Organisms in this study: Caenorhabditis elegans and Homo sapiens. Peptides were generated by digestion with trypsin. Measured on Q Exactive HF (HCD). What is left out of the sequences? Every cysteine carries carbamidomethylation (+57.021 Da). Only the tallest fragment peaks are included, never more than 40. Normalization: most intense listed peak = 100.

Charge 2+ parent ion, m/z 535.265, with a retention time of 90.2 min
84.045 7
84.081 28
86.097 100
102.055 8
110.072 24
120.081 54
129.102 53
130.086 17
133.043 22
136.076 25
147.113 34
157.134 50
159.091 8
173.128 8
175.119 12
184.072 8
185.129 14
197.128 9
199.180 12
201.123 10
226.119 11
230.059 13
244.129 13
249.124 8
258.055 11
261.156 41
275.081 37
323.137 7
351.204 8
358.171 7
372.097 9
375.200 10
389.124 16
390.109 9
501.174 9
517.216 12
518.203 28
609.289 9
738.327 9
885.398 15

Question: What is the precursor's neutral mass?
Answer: 1068.515 Da, the result of (m/z minus 1.00728) times 2.

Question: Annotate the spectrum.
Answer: y1 +K = 147.113 | y3 +GF = 351.204 | y5 +EE = 609.289 | y6 +E = 738.327 | y7 +F = 885.398 | b2 +AL = 185.129 | y1-H2O = 129.102 | y1-NH3 = 130.086 | a2 = 157.134 | imm. E-H2O = 84.045 | imm. K-NH3 = 84.081 | imm. L/I = 86.097 | imm. E = 102.055 | imm. F = 120.081

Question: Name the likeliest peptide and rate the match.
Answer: ALFEEEGFK (prob. 99%)

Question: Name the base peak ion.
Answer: m/z 86.097 is labelled imm. L/I, which refers to the immonium ion of leucine or isoleucine.

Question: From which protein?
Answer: PHD-type domain-containing protein (CELE_F53H1.4, O45075, Caenorhabditis elegans), residues 1078 to 1086.